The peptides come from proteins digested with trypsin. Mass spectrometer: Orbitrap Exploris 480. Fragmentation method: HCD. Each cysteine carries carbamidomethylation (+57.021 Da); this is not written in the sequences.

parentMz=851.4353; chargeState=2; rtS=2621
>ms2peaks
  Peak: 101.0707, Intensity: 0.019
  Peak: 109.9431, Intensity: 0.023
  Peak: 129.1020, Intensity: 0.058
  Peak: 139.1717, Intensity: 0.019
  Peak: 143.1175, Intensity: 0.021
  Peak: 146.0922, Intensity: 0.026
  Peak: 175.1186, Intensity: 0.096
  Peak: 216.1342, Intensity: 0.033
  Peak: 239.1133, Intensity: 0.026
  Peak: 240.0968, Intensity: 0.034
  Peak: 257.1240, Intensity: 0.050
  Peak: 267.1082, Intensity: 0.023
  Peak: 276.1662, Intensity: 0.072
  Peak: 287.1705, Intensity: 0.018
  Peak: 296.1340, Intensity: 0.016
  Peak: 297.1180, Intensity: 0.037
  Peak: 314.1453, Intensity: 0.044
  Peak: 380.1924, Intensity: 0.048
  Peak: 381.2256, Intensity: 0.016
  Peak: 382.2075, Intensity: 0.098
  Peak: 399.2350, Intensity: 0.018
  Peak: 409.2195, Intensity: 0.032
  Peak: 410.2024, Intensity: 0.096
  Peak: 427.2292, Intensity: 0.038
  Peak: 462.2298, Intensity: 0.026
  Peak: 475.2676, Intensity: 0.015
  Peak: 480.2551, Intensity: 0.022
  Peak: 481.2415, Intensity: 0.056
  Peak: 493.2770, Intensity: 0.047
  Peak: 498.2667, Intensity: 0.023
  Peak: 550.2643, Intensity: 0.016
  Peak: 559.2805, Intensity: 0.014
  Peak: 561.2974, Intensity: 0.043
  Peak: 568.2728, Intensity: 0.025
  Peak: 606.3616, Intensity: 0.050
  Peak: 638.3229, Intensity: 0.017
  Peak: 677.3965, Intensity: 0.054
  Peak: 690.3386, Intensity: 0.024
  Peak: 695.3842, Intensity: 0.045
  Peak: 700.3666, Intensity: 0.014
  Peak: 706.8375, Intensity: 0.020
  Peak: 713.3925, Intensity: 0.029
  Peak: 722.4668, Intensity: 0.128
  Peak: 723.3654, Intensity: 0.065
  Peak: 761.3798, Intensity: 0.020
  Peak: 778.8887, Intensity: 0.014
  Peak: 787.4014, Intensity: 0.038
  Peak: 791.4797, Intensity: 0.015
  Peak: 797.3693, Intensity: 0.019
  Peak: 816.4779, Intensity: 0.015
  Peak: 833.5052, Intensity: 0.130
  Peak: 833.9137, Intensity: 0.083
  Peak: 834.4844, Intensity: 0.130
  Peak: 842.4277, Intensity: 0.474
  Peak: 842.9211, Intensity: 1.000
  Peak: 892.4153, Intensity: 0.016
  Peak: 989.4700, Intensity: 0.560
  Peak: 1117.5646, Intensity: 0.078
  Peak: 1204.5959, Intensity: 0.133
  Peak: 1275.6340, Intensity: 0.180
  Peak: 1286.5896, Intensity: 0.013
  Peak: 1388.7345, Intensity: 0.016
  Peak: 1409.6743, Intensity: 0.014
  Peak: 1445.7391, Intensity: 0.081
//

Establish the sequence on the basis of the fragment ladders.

From precursor m/z 851.4353 and charge 2+, the neutral mass comes to 1700.856 Da.

y ions, from the C-terminus, starting at water plus a proton (19.018):
y1 175.1186: +156.1008 = R
y2 276.1662: +101.0476 = T
y? 462.2298: +186.0636 = possibly W, or A + D, or E + G (order not shown)
y? 561.2974: +99.0676 = V
y? 690.3386: +129.0412 = E
y? 761.3798: +71.0412 = A
y? 892.4153: +131.0355 = M
y? 989.4700: +97.0547 = P
y? 1117.5646: +128.0946 = K
y? 1204.5959: +87.0313 = S
y? 1275.6340: +71.0381 = A
y? 1445.7391: +170.1051 = possibly A + V, or G + L/I (order not shown)
Remaining mass between the last y ion and MH+: 256.12 = a gap consistent with Q + Q

b ladder from the N-terminus, baseline proton = 1.007:
b2 257.1240: +256.1167 = a gap consistent with Q + Q
b3 314.1453: +57.0213 = G
b4 427.2292: +113.0839 = L/I
b5 498.2667: +71.0375 = A
b7 713.3925: +215.1258 = possibly K + S (order not shown)

What the steps support is {256.1167}GLASKPMAEV{186.0636}TR; they leave the rest open. Each L may be isoleucine.

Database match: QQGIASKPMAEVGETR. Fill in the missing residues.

- QQ: calculated 256.117, observed 256.1167
- GE: calculated 186.064, observed 186.0636
Whole peptide: calculated 1700.852 Da, measured 1700.856.

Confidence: 99%
Ions assigned: a1 at 101.0707, y1 at 175.1186, int(SK) at 216.1342, b2-H2O at 239.1133, b2-NH3 at 240.0968, b2 at 257.1240, y2 at 276.1662, int(ASK) at 287.1705, b3-H2O at 296.1340, b3-NH3 at 297.1180, b3 at 314.1453, a4 at 399.2350, b4-H2O at 409.2195, b4-NH3 at 410.2024, b4 at 427.2292, y4 at 462.2298, b5-H2O at 480.2551, b5-NH3 at 481.2415, b5 at 498.2667, y10^2+ at 559.2805, y5 at 561.2974, b6-NH3 at 568.2728, y12^2+ at 638.3229, y6 at 690.3386, b7-H2O at 695.3842, b7 at 713.3925, y7 at 761.3798, y15-NH3^2+ at 778.8887, y15^2+ at 787.4014, p-H2O^2+ at 842.4277, p-NH3^2+ at 842.9211, y8 at 892.4153, y9 at 989.4700, y10 at 1117.5646, y11 at 1204.5959, y12 at 1275.6340, b14-NH3 at 1409.6743, y14 at 1445.7391